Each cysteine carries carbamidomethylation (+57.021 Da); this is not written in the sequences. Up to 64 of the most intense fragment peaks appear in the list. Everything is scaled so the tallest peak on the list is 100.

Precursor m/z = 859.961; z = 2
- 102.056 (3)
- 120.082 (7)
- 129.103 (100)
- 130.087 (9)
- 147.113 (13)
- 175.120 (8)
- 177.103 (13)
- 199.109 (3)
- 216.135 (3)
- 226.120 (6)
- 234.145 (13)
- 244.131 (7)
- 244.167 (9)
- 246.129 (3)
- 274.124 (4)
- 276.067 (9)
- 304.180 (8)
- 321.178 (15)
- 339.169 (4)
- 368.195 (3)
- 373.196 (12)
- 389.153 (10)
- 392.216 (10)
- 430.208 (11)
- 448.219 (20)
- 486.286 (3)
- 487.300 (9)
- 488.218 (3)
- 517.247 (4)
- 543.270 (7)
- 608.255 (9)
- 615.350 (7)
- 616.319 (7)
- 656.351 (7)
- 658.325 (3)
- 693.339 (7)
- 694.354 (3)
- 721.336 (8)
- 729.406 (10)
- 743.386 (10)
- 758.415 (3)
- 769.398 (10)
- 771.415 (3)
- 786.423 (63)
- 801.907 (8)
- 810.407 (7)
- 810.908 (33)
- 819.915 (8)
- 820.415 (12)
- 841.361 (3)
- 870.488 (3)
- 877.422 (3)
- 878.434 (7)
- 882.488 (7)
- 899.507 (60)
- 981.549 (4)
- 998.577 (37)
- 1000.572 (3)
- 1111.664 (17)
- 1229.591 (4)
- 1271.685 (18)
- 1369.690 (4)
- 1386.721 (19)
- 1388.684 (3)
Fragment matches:
147.113	y1 +K
244.167	y2 +P
487.300	y4 +SR
615.350	y5 +Q
729.406	y6 +N
786.423	y7 +G
899.507	y8 +I
998.577	y9 +V
1111.664	y10 +L
1271.685	y11 +C
1386.721	y12 +D
448.219	b4
608.255	b5 +C
721.336	b6 +L
820.415	b7 +V
129.103	y1-18
130.087	y1-17
769.398	y7-17
882.488	y8-17
981.549	y9-17
1369.690	y12-17
430.208	b4-18
177.103	a2
693.339	a6
216.135	KD-28 internal
244.131	KD internal
246.129	CL-28 internal
274.124	CL internal
276.067	DC internal
389.153	DCL internal
488.218	DCLV internal
517.247	KDCL internal
120.082	imm(F)
Ranking:
1. GFKDCLVIGNQSRPK	good, 90%
Calculated monoisotopic mass: 1717.8934 Da; Share of listed intensity explained: 71%; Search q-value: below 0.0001; Species: Neurospora crassa

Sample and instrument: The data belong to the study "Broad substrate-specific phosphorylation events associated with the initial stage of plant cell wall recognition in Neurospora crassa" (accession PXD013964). The sample was taken from Neurospora crassa. The digest was prepared with trypsin. Acquisition instrument: Q Exactive.